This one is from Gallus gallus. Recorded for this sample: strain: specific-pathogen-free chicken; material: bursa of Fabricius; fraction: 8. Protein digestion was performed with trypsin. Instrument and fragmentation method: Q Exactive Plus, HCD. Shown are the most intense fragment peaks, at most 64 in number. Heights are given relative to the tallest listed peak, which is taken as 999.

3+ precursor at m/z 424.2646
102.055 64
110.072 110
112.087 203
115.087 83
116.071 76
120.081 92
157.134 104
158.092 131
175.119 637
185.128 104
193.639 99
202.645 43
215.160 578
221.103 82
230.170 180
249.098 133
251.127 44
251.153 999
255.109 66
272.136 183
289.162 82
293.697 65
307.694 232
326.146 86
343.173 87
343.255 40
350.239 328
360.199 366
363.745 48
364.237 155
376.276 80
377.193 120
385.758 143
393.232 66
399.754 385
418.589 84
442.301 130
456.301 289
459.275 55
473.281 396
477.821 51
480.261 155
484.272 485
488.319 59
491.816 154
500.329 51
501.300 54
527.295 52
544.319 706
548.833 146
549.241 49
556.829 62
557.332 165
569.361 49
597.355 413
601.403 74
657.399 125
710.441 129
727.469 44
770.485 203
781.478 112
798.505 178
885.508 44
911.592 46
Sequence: (tmt)-RDLIALANR
Estimated probability: 99%
Elemental formula: C52[13C]4H100N17[15N]O15
Monoisotopic mass: 1269.7720 Da
Intensity explained: 70%
Cleavages seen: 8 of 8
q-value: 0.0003
Fragment annotation: 112.087 [R-NH3 immonium], 157.134 [IA-CO internal], 158.092 [y1-NH3+], 175.119 [y1+], 185.128 [IA internal], 193.639 [b1++], 230.170 [intact tag], 251.153 [b2++], 272.136 [y2-NH3+], 289.162 [y2+], 307.694 [b3++], 343.173 [y3-NH3+], 360.199 [y3+], 364.237 [b4++], 399.754 [b5++], 418.589 [parent-NH3+++], 456.301 [b6++], 473.281 [y4+], 484.272 [b2-NH3+], 491.816 [b7++], 501.300 [b2+], 527.295 [y5-NH3+], 544.319 [y5+], 548.833 [b8++], 597.355 [b3-NH3+], 657.399 [y6+], 710.441 [b4-NH3+], 727.469 [b4+], 770.485 [y7+], 781.478 [b5-NH3+], 798.505 [b5+], 885.508 [y8+], 911.592 [b6+]